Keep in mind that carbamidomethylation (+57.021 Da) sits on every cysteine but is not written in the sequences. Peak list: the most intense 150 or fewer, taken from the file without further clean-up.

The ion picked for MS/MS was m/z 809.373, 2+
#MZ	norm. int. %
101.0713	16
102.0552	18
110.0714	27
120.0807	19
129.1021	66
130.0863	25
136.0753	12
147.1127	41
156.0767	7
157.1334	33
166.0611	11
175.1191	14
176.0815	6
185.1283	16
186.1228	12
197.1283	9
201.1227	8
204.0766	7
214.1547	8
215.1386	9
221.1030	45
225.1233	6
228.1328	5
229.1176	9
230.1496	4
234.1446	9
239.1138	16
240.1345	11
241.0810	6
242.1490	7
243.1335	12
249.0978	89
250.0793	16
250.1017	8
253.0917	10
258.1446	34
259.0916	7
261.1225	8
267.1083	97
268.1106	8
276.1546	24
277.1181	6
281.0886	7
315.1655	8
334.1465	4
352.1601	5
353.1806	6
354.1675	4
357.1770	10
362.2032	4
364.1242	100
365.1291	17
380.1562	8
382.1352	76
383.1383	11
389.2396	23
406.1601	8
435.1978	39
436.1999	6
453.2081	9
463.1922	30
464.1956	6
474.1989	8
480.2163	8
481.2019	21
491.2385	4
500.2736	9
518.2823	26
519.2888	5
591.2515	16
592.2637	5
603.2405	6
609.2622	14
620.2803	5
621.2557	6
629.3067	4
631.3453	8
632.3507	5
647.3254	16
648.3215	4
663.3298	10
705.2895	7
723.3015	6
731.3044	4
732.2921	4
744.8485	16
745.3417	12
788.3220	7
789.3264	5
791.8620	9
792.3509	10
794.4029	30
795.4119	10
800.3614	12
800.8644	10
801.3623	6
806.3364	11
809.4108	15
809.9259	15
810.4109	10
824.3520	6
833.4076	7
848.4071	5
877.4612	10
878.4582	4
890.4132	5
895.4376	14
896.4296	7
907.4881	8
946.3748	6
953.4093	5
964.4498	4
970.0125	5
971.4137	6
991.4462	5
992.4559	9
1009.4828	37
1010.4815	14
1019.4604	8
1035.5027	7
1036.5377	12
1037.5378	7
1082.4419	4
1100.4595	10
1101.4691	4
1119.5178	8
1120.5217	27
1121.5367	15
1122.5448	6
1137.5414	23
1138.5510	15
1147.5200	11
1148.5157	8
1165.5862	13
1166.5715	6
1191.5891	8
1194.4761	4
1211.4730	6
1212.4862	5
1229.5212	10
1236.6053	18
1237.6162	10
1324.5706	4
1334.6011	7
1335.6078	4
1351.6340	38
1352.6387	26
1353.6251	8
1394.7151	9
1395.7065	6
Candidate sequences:
  EHDVQNTFEELEK (0.99)
Modifications: none; Formula: C69H104N18O27; Monoisotopic mass: 1616.7318 Da; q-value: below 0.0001; Protein match: 3-oxoacyl-[acyl-carrier-protein] reductase (CBR4, Q8N4T8); Protein positions: 60-72; Taxon: Homo sapiens; Neutral mass: 1616.731 Da
Fragment matches: {"101.0713": "Q immonium", "102.0552": "a1", "110.0714": "H immonium", "120.0807": "F immonium", "129.1021": "y1-H2O", "130.0863": "y1-NH3", "147.1127": "y1", "215.1386": "internal-EL-CO", "225.1233": "internal-EL-H2O", "228.1328": "internal-VQ", "239.1138": "a2", "241.0810": "internal-EE-H2O", "243.1335": "internal-EL", "249.0978": "b2-H2O", "250.1017": "b2-H2O+i", "253.0917": "internal-HD", "258.1446": "y2-H2O", "259.0916": "internal-EE", "267.1083": "b2", "268.1106": "b2+i", "276.1546": "y2", "277.1181": "internal-FE", "352.1601": "internal-HDV", "364.1242": "b3-H2O", "365.1291": "b3-H2O+i", "382.1352": "b3", "383.1383": "b3+i", "389.2396": "y3", "406.1601": "internal-FEE", "453.2081": "a4", "463.1922": "b4-H2O", "464.1956": "b4-H2O+i", "480.2163": "internal-HDVQ", "481.2019": "b4", "500.2736": "y4-H2O", "518.2823": "y4", "519.2888": "y4+i", "591.2515": "b5-H2O", "609.2622": "b5", "629.3067": "y5-H2O", "647.3254": "y5", "705.2895": "b6-H2O", "723.3015": "b6", "744.8485": "y12(2+)", "794.4029": "y6", "795.4119": "y6+i", "800.3614": "p-H2O(2+)", "800.8644": "p-H2O(2+)+i", "801.3623": "p-H2O(2+)+2i", "806.3364": "b7-H2O", "824.3520": "b7", "895.4376": "y7", "953.4093": "b8-H2O", "971.4137": "b8", "992.4559": "y8-NH3", "1009.4828": "y8", "1010.4815": "y8+i", "1082.4419": "b9-H2O", "1100.4595": "b9", "1101.4691": "b9+i", "1119.5178": "y9-H2O", "1120.5217": "y9-NH3", "1137.5414": "y9", "1138.5510": "y9+i", "1229.5212": "b10", "1236.6053": "y10", "1237.6162": "y10+i", "1324.5706": "b11-H2O", "1334.6011": "y11-NH3", "1335.6078": "y11-NH3+i", "1351.6340": "y11", "1352.6387": "y11+i"}

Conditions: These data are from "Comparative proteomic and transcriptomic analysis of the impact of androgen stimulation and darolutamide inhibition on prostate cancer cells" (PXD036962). The sample was sourced from Homo sapiens. The sample: strain: VCaP; material: prostate cancer cell line. The proteins underwent trypsin digestion. MS/MS on Q Exactive Plus, fragmentation by HCD.